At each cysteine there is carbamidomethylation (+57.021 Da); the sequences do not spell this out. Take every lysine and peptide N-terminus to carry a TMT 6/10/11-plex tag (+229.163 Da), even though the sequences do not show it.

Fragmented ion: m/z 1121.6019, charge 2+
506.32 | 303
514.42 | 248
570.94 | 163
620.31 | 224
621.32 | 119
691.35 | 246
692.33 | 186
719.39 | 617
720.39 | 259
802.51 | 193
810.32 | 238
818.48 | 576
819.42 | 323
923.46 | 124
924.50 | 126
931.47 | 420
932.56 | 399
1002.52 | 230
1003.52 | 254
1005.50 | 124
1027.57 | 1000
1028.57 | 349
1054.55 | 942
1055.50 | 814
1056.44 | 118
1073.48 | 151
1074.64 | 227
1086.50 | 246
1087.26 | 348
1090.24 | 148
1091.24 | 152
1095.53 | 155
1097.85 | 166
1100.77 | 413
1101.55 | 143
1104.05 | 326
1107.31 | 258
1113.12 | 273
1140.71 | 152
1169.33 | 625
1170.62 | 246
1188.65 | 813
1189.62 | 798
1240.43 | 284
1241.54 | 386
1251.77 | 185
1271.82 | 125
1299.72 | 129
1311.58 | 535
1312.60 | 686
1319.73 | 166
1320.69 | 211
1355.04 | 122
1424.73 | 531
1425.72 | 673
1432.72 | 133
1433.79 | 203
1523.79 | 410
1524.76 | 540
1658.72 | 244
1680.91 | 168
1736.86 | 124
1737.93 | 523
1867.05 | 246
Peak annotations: 810.32 (y8), 923.46 (y9), 1054.55 (y10), 1311.58 (y13), 1424.73 (y14), 1523.79 (y15), 1736.86 (y18), 506.32 (b2), 620.31 (b4), 719.39 (b5), 818.48 (b6), 931.47 (b7), 1002.52 (b8), 1073.48 (b9), 1188.65 (b10), 1319.73 (b11), 1432.72 (b12), 924.50 (y19-H2O++), 1170.62 (b10-H2O), 691.35 (a5), 621.32 (b4 isotope), 720.39 (b5 isotope), 819.42 (b6 isotope)
Rank 1: FEGGVVIAADMLGSYGSLAR
Estimated confidence: 99%
Other contenders: none found
Mods: only the fixed ones
Chemical formula: C97[13C]4H161N24[15N]O30S
Calculated monoisotopic mass: 2241.1666 Da
Mass error: +10.1 ppm
Matched intensity: 38%
Bonds covered: 10 of 19
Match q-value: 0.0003
Protein: Proteasome subunit beta type-4 (PSMB4, P28070)
Protein's organism: Homo sapiens
Order not fixed by the main ion series: F1-E2, G13-R20

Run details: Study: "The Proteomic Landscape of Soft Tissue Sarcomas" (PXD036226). Sample from Homo sapiens. The sample: material: formalin-fixed paraffin-embedded tumour tissue; clinical group: soft tissue sarcoma; mixed: 10 sarcoma patient samples plus pooled reference; fraction: high-pH fraction 04. Digestion was done with trypsin. Data were collected with CID fragmentation on Orbitrap Fusion Lumos. Fragment tolerance: 0.5 m/z.